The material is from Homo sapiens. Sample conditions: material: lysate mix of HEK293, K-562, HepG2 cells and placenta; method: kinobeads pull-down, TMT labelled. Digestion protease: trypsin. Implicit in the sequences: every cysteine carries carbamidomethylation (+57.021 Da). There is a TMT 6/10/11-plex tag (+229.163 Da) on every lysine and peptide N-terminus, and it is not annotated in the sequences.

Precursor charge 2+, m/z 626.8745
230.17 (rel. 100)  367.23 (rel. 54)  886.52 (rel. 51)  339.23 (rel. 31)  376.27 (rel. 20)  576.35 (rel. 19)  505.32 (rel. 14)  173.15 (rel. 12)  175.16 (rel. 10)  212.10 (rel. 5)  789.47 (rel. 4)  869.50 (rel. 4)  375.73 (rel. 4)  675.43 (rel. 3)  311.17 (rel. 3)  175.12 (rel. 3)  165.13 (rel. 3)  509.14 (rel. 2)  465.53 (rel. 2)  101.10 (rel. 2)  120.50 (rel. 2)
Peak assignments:
- 376.27: y1 +K
- 505.32: y2 +E
- 576.35: y3 +A
- 675.43: y4 +V
- 789.47: y5 +N
- 886.52: y6 +P
- 367.23: b1 +H
- 869.50: y6-NH3
- 339.23: a1
- 212.10: int. PN
- 311.17: int. PNV
- 230.17: tag ion
Candidates:
  HPNVAEK (very strong)
PTMs: only the fixed ones
Formula: C50[13C]8H95N13[15N]2O15
Calculated mass: 1251.7341 Da
Residues the ladder does not order: none